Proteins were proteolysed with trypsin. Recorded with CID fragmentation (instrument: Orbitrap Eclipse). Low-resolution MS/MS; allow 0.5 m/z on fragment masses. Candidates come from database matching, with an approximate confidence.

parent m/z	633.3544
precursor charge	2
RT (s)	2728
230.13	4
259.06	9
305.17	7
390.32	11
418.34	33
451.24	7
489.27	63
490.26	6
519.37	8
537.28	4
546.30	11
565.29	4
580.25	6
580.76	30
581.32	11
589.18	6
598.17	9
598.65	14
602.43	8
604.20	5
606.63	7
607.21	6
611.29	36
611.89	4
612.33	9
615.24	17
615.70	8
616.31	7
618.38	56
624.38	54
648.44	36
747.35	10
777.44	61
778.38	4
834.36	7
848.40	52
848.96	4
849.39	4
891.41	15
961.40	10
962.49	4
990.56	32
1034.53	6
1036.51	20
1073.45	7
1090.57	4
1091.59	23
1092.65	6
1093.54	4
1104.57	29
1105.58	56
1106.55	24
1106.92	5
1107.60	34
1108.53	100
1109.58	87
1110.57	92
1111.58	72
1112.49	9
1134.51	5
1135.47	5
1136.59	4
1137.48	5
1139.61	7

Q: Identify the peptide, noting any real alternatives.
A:
#1 [TMTpro]-LTEEGGVTR: confident

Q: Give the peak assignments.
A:
- 489.27: y5
- 777.44: b4
- 618.38: y6
- 624.38: parent-H2O^2
- 848.40: y8
- 648.44: b3
- 418.34: b1
- 990.56: b7
- 1091.59: b8
- 891.41: b6
- 390.32: a1
- 747.35: y7
- 259.06: y2-NH3
- 519.37: b2
- 834.36: b5
- 1092.65: b8 iso1
- 490.26: y5 iso1
- 778.38: b4 iso1